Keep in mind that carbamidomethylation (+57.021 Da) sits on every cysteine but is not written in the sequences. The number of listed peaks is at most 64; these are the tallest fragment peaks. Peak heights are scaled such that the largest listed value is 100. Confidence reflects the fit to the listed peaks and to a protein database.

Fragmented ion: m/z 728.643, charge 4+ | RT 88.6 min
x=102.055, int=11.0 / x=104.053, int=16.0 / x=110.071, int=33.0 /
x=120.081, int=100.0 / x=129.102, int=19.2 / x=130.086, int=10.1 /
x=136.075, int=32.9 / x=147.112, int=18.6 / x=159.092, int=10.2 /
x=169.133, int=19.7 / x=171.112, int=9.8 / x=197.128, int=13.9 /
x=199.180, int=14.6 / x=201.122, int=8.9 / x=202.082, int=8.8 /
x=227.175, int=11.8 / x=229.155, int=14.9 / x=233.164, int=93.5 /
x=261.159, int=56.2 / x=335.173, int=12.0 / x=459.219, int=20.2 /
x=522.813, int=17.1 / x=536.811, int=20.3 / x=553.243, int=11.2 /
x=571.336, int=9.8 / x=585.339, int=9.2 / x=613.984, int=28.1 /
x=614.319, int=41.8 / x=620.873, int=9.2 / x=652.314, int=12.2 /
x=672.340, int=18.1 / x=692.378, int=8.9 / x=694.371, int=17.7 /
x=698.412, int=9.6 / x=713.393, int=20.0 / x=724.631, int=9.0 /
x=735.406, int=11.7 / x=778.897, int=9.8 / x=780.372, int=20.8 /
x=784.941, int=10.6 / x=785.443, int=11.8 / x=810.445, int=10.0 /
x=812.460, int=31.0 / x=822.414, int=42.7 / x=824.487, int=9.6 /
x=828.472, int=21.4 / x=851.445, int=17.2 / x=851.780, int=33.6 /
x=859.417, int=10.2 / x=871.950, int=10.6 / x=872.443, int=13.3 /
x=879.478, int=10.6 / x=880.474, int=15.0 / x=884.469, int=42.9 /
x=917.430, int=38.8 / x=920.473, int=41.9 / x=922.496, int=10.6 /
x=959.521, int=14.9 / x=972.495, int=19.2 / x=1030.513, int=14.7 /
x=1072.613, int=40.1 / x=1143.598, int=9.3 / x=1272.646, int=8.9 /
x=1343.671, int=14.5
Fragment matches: 147.112 [y_1] | 335.173 [y_3] | 553.243 [y_5] | 652.314 [y_6] | 780.372 [y_7] | 917.430 [y_8] | 459.219 [y_8^2+] | 1030.513 [y_9] | 1143.598 [y_10] | 1272.646 [y_11] | 1343.671 [y_12] | 672.340 [y_12^2+] | 778.897 [y_14^2+] | 822.414 [y_15^2+] | 871.950 [y_16^2+] | 920.473 [y_17^2+] | 613.984 [y_17^3+] | 851.445 [y_23^3+] | 884.469 [y_24^3+] | 261.159 [b_2] | 959.521 [b_8] | 1072.613 [b_9] | 536.811 [b_9^2+] | 585.339 [b_10^2+] | 735.406 [b_13^2+] | 784.941 [b_14^2+] | 129.102 [y_1-H2O] | 130.086 [y_1-NH3] | 233.164 [a_2] | 169.133 [PV-CO internal] | 171.112 [VA internal] | 197.128 [PV internal] | 199.180 [LL-CO internal] | 202.082 [SN internal] | 227.175 [LL internal] | 102.055 [immonium E] | 104.053 [immonium M] | 110.071 [immonium H] | 120.081 [immonium F] | 614.319 [y_17^3+ iso1] | 785.443 [b_14^2+ iso1] | 851.780 [y_23^3+ iso1] | 872.443 [y_16^2+ iso1]
Peptide call: FLVGKREEIPVSNVAELLHQVSMGMK [0.99]
Chemical formula: C129H215N35O37S2
Matched intensity: 77%
Bonds covered: 18 of 25
Precursor neutral mass: 2910.543 Da
Order not fixed by the main ion series: F1-L2, G4-E8, S22-M23, G24-M25

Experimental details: The sample was sourced from Homo sapiens. Conditions of this sample: extract: whole proteome; method: triplex SILAC (light/medium/heavy), basic reversed-phase fractionation, Q Exactive; silac mix: light lenalidomide 1 uM, medium lenalidomide 10 uM, heavy DMSO; fraction: 11. Cleavage enzyme: trypsin. Fragmented by HCD.